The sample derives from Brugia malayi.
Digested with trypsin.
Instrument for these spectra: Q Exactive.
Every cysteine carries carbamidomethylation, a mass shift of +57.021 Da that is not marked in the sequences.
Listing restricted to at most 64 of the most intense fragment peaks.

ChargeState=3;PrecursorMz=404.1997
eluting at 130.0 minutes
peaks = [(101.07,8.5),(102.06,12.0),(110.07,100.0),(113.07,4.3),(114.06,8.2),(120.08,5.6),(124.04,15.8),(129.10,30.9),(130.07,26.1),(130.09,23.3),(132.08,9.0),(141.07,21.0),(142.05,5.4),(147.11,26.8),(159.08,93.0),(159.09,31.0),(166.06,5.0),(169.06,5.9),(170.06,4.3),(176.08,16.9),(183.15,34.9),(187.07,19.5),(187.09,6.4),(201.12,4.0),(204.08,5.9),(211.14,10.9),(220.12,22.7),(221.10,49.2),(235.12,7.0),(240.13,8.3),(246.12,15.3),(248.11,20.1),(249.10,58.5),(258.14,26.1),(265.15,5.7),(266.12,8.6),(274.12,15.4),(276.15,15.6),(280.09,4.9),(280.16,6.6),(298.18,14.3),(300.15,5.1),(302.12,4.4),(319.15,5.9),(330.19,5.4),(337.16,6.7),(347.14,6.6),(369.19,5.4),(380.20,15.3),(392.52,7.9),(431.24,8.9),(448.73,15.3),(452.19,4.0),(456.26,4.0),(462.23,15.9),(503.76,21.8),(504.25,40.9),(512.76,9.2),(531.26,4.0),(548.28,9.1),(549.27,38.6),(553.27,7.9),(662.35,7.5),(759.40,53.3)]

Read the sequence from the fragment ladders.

The precursor, m/z 404.1997 with charge state 3+, has neutral mass 1209.577 Da.

Start at 19.018 (water plus a proton) and follow the y series from the C-terminus:
y1 147.11: +128.09 = K
y2 276.15: +129.04 = E
y3 462.23: +186.08 = W
y4 549.27: +87.04 = S
y5 662.35: +113.08 = L/I
y6 759.40: +97.05 = P
From the end of the y ladder to the whole peptide (MH+): 451.18 = a gap that this step does not resolve

b ladder as read from the N-terminus, with a proton (1.007) as the base:
b 187.07: +186.06 = a gap, perhaps W, or A + D, or E + G
b 452.19: +265.12 = a gap, perhaps H + Q

Putting the steps together: [186.06 Da][265.12 Da]PLSWEK. This is not a full sequence. I and L are not distinguished.

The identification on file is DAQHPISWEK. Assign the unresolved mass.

186.06: DA, 186.064 by calculation
265.12: QH, 265.117 by calculation
The whole peptide comes to 1209.578 Da, against 1209.577 measured.

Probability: 99%
Fragment annotation: 147.11 (y1 +K), 276.15 (y2 +E), 462.23 (y3 +W), 549.27 (y4 +S), 662.35 (y5 +I), 759.40 (y6 +P), 380.20 (y6 2+), 448.73 (y7 2+ +H), 512.76 (y8 2+ +Q), 548.28 (y9 2+ +A), 187.07 (b2 +DA), 452.19 (b4 +QH), 129.10 (y1-H2O), 130.09 (y1-NH3), 258.14 (y2-H2O), 531.26 (y4-H2O), 503.76 (y8-H2O 2+), 504.25 (y8-NH3 2+), 169.06 (b2-H2O), 159.08 (a2), 183.15 (int PI-CO), 201.12 (int IS), 211.14 (int PI), 235.12 (int HP), 246.12 (int SW-CO), 266.12 (int QH), 274.12 (int SW), 280.16 (int PIS-H2O), 298.18 (int PIS), 337.16 (int AQH), 101.07 (imm. Q), 102.06 (imm. E), 110.07 (imm. H), 159.09 (imm. W)